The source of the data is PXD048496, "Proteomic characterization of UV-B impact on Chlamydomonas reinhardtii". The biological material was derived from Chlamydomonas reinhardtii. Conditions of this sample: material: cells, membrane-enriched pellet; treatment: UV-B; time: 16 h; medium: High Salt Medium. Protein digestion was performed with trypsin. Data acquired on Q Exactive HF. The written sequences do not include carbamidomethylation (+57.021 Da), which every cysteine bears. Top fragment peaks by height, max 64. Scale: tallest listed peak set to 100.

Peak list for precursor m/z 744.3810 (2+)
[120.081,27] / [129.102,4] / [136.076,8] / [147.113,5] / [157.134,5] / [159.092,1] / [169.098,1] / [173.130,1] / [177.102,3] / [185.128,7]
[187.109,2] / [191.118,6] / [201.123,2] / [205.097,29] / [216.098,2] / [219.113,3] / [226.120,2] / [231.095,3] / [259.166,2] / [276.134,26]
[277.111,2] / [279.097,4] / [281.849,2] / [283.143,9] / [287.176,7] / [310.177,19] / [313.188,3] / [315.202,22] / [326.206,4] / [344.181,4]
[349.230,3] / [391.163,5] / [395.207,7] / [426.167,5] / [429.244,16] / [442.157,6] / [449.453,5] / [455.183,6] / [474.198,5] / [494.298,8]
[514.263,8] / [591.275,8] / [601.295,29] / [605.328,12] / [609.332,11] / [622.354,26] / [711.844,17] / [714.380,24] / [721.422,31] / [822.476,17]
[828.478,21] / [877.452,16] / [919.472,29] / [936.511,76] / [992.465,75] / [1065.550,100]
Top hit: FGAFENTVQAIYK
Estimated confidence: almost certain, 99%
Modifications: none | Molecular formula: C70H102N16O20 | Theoretical neutral mass: 1486.7456 Da | Mass error: +1.2 ppm | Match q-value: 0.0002 | Organism: Chlamydomonas reinhardtii | Neutral mass: 1486.747 Da | Residues whose order the peaks leave open: F1-G2, A10-I11
Labelled peaks:
120.081,imm. F
129.102,y1-18
136.076,imm. Y
147.113,y1
157.134,internal AI-28
173.130,internal TV-28
177.102,a2
185.128,internal AI
191.118,internal AF-28
201.123,internal TV
205.097,b2
216.098,internal NT
219.113,internal AF
276.134,b3
310.177,y2
313.188,internal QAI
391.163,internal FEN
494.298,y4
605.328,y5-17
622.354,y5
721.422,y6
822.476,y7
919.472,y8-17
936.511,y8
1065.550,y9